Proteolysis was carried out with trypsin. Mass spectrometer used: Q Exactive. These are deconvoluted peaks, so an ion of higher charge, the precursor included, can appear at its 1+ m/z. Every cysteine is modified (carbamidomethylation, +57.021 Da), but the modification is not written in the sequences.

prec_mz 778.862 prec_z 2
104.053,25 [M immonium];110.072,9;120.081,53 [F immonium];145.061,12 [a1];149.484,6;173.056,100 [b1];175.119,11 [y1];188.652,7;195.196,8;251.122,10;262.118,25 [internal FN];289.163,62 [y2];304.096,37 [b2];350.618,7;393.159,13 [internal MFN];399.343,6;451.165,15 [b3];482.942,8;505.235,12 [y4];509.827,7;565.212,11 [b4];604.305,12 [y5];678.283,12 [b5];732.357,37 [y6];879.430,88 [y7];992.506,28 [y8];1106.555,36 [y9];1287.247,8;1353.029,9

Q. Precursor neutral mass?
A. The neutral mass is 1555.709 Da, from (m/z − 1.00728) × 2.

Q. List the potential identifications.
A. {"[+43.0058]-EMFNLFQVTDNR": 0.90}

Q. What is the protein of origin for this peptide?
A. Death-inducer obliterator 1 (DIDO1, Q9BTC0), residues 709 to 720.

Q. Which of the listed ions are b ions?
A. b1, b2, b3, b4 and b5.

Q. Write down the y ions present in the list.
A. y1, y2, y4, y5, y6, y7, y8 and y9.

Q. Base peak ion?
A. The signal at m/z 173.056 corresponds to b1, namely the first residue (E), charge 1+.